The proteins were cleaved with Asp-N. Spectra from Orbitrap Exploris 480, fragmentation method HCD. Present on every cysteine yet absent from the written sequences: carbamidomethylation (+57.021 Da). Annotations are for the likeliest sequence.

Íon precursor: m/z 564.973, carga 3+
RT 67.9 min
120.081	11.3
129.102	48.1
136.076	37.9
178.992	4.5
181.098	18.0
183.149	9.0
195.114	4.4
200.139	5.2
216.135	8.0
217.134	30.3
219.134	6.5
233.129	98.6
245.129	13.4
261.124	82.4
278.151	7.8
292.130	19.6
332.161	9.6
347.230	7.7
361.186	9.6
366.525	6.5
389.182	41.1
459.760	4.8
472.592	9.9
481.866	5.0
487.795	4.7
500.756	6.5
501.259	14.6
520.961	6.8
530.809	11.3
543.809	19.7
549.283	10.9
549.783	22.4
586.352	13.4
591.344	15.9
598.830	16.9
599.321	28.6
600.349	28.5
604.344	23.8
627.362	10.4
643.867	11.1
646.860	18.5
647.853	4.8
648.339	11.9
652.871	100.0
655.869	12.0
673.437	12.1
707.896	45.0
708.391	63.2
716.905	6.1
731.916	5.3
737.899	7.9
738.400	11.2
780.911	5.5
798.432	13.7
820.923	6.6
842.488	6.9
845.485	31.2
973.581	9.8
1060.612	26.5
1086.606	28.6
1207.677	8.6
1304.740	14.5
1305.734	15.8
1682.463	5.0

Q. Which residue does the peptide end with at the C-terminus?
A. S = serine.

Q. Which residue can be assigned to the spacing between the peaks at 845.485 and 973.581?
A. With a residue mass of 128.095, lysine (K) matches the gap of 128.096.

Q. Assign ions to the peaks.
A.
mz,ion
219.134,y2+
347.230,y3+
673.437,y6+
845.485,y8+
973.581,y9+
1060.612,y10+
530.809,y10++
1207.677,y11+
604.344,y11++
1304.740,y12+
652.871,y12++
716.905,y13++
798.432,y14++
261.124,b2+
389.182,b3+
737.899,b13++
643.867,y12-H2O++
707.896,y13-H2O++
708.391,y13-NH3++
233.129,a2+
361.186,a3+
216.135,internal SK
217.134,internal PF-CO
245.129,internal PF
292.130,internal YQ
332.161,internal PFS
120.081,imm(F)
136.076,imm(Y)
738.400,b13++ 13C
1305.734,y12+ 13C

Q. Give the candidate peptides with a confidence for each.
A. PYQPFSKGDRLGKIS 99%

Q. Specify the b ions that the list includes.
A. b2, b3 and b13.